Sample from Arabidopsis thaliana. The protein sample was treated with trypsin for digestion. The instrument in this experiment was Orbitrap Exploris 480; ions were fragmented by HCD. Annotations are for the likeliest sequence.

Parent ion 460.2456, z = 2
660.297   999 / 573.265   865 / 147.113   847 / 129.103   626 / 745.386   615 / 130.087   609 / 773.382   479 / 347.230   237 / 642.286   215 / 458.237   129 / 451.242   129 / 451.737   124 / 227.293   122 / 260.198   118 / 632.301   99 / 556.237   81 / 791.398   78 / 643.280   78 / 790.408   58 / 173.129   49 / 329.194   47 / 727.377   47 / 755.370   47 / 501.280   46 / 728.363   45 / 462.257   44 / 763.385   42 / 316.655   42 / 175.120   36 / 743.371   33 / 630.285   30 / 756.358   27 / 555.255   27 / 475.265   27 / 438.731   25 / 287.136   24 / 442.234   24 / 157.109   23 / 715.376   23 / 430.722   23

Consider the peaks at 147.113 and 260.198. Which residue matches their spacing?
The peaks are 113.085 apart, matching leucine or isoleucine (L/I) with residue mass 113.084.

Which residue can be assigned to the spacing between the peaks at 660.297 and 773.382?
The difference is 113.085, which corresponds to leucine or isoleucine (L/I), residue mass 113.084.

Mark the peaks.
| m/z | ion |
|---|---|
| 147.113 | y1 |
| 260.198 | y2 |
| 347.230 | y3 |
| 462.257 | y4 |
| 763.385 | y7 |
| 329.194 | b3 |
| 458.237 | b4 |
| 573.265 | b5 |
| 287.136 | b5++ |
| 660.297 | b6 |
| 773.382 | b7 |
| 129.103 | y1-H2O |
| 130.087 | y1-NH3 |
| 555.255 | b5-H2O |
| 556.237 | b5-NH3 |
| 642.286 | b6-H2O |
| 755.370 | b7-H2O |
| 756.358 | b7-NH3 |
| 632.301 | a6 |
| 745.386 | a7 |
| 451.242 | prec-H2O++ |
| 451.737 | prec-NH3++ |

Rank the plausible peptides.
RTAEDSLK
P(correct): 0.99
Alternative assignments: none in contention

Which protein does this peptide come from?
Serine carboxypeptidase-like 29 (SCPL29, Q949Q7), residues 156 to 163 (other genes whose proteins hold it: 2).

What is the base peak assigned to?
The ion b6 gives the peak at m/z 660.297; it corresponds to the first 6 residues (RTAEDS), charge 1+.

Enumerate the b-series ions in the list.
b3, b4, b5, b6 and b7.

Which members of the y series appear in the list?
y1, y2, y3, y4 and y7.